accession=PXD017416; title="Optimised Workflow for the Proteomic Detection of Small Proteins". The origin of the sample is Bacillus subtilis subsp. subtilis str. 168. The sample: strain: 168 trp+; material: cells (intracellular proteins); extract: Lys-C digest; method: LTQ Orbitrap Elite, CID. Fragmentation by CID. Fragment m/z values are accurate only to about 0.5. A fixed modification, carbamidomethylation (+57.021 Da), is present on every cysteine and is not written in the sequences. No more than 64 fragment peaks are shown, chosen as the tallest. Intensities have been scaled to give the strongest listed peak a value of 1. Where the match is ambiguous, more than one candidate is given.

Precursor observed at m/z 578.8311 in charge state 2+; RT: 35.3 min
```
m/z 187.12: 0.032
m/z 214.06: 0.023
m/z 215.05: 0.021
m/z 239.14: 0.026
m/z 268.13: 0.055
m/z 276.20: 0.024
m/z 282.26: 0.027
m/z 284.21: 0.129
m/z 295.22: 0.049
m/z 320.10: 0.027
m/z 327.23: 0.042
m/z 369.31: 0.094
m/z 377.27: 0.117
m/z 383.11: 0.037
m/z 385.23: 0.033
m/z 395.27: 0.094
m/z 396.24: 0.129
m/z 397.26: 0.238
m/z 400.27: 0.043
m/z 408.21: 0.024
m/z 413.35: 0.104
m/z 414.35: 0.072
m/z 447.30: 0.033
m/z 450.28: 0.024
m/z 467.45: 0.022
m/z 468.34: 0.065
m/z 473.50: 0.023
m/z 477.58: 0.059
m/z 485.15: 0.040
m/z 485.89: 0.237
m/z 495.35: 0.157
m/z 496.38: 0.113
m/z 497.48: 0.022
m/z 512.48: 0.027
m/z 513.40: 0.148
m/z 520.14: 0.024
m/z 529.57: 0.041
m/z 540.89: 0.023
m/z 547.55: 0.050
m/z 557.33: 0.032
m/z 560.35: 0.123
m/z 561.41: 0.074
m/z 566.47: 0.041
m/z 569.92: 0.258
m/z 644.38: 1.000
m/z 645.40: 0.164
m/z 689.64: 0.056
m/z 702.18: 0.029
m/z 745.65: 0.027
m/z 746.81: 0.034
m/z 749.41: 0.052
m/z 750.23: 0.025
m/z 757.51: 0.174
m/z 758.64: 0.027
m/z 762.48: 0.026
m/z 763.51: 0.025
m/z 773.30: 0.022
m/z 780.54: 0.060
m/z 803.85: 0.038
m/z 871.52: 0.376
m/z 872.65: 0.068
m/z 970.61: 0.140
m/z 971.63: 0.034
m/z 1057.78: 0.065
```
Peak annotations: b2 (187.12), b3-H2O (268.13), y2 (276.20), y3 (377.27), b4 (400.27), y9^2 (485.89), b5-H2O (495.35), b5 (513.40), parent-H2O^2 (569.92), y6 (644.38), y6+i (645.40), y7 (757.51), y7+i (758.64), b8-H2O (762.48), b8 (780.54), y8 (871.52), y8+i (872.65), y9 (970.61), y9+i (971.63), y10 (1057.78)
Leading candidate: VSVNLPGITEK
ID confidence: secure, 99%
PTMs: none
Elemental formula: C51H89N13O17
Theoretical neutral mass: 1155.6499 Da
Precursor error: -2.0 ppm
Matched intensity: 58%
Bond coverage: 7 of 10
From protein: Pyruvate kinase (pyk, P80885)
Precursor neutral mass: 1155.648 Da